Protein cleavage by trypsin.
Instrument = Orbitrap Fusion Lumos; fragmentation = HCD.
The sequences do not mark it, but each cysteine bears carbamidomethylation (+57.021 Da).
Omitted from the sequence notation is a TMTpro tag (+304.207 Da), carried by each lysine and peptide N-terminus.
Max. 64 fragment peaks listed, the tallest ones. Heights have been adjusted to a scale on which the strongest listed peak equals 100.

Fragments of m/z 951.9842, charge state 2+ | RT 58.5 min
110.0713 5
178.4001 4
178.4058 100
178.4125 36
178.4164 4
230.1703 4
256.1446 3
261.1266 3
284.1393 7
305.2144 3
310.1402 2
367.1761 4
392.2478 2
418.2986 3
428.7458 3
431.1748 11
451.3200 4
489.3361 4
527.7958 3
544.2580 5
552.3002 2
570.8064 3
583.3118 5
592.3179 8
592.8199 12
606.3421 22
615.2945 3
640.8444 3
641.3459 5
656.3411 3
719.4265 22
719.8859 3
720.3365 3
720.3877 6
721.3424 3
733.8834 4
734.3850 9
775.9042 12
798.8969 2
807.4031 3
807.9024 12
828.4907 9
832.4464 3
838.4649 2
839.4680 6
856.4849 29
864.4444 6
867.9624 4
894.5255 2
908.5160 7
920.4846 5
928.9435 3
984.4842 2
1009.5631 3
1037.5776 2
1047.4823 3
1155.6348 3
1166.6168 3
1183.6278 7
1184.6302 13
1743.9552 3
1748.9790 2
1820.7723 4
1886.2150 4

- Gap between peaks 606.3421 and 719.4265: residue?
  Peak-to-peak difference 113.0844; matches leucine or isoleucine (L/I), residue mass 113.0841.

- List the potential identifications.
  SVDLHPTEPWM[+15.9949]LAS
How sure: high

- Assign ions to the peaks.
  y6 = 720.3365, y9 = 1047.4823, b1 = 392.2478, b3 = 606.3421, b4 = 719.4265, b5 = 856.4849, b7^2 = 527.7958, b8 = 1183.6278, b8^2 = 592.3179, b9^2 = 640.8444, b10^2 = 733.8834, b11^2 = 807.4031, y6-64 = 656.3411, b8-18^2 = 583.3118, a5 = 828.4907, a8 = 1155.6348, internal-PWM[+15.9949] = 431.1748, internal-PWM[+15.9949]L = 544.2580, internal-PWM[+15.9949]LA = 615.2945, H immonium = 110.0713, tag ion = 305.2144

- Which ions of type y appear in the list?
  y6 and y9.

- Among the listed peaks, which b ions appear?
  b1, b3, b4, b5, b7, b8, b9, b10 and b11.

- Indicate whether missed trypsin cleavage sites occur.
  No missed cleavages.